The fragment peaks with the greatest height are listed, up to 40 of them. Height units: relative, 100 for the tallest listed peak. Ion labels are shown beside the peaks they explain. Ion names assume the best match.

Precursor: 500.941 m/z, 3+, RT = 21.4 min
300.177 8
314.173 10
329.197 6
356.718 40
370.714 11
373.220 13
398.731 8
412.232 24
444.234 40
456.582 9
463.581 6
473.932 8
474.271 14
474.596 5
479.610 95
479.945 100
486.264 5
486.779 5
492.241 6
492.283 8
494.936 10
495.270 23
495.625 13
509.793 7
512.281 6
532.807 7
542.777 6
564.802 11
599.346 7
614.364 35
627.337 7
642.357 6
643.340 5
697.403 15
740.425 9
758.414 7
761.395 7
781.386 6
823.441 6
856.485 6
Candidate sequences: none found

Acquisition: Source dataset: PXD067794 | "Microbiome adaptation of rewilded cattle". The sample analysed here came from Bos taurus. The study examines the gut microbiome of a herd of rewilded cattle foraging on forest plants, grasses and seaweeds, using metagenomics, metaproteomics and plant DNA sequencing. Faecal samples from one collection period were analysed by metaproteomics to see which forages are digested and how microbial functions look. Protease: trypsin. Measurements were performed with timsTOF Pro as the instrument.